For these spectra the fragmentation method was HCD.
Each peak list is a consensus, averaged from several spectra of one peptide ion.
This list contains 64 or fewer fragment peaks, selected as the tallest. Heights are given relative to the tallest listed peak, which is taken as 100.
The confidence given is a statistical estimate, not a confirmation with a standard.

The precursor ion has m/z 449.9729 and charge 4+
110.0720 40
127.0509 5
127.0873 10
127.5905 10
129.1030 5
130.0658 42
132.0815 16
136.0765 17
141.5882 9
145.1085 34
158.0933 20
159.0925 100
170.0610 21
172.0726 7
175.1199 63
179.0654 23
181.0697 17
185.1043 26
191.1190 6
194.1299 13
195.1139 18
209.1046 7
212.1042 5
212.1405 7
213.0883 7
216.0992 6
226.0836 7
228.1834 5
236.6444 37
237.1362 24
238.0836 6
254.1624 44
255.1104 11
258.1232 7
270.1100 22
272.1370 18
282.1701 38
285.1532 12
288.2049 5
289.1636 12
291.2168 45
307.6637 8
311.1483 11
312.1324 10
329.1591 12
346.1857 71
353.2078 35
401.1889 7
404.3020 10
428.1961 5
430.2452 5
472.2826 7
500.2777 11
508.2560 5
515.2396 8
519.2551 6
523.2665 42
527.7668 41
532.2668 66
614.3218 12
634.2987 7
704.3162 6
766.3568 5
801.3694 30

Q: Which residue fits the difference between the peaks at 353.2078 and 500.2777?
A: The two peaks differ by 147.0699; this matches phenylalanine (F), residue mass 147.0684.

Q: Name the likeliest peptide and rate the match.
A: [+144.1021]-HAFNEPRPGDWGNR
Probability correct: 99%

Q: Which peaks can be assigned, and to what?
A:
mz,ion
110.0720,H immonium
141.5882,b(1)++
145.1085,tag ion
158.0933,y(1)-NH3
159.0925,W immonium
172.0726,int GN
175.1199,y(1)
254.1624,int PR
258.1232,y(4)-NH3++
270.1100,int PGD
272.1370,y(2)-NH3
282.1701,b(1)
289.1636,y(2)
307.6637,b(4)++
329.1591,y(3)-NH3
346.1857,y(3)
353.2078,b(2)
401.1889,y(7)++
472.2826,a(3)
500.2777,b(3)
515.2396,y(4)-NH3
519.2551,y(9)-NH3++
523.2665,int PRPGD
527.7668,y(9)++
532.2668,y(4)
614.3218,b(4)
704.3162,y(6)
801.3694,y(7)

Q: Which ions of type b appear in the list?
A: b1, b2, b3 and b4.

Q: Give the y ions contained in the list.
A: y1, y2, y3, y4, y6, y7 and y9.